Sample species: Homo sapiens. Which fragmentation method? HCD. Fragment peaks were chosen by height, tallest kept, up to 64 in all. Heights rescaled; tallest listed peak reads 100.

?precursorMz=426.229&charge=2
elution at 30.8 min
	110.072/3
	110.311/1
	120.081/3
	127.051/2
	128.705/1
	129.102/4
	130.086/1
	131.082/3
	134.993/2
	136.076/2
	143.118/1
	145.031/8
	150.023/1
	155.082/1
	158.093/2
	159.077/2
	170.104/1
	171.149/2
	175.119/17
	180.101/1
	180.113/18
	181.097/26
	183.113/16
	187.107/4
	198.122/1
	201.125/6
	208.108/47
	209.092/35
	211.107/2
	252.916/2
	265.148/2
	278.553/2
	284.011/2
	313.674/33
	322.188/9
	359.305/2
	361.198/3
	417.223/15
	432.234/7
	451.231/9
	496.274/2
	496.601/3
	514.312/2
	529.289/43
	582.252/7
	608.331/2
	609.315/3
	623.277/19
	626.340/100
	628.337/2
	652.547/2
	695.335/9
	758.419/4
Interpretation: QPPPAWR
Conf.: very high, 99%
Mods: none
Formula: C40H58N12O9
Calculated monoisotopic mass: 850.4450 Da
Explained intensity: 62%
From protein: SH2 domain-containing protein 2A (SH2D2A, Q9NP31)
Protein's organism: Homo sapiens
Neutral mass: 850.443 Da
Residues the ladder does not order: Q1-P2
Fragment ions: 175.119 is y1, 361.198 is y2, 432.234 is y3, 529.289 is y4, 265.148 is y4++, 626.340 is y5, 313.674 is y5++, 158.093 is y1-NH3, 609.315 is y5-NH3, 208.108 is b2-H2O, 209.092 is b2-NH3, 198.122 is a2, 417.223 is parent-H2O++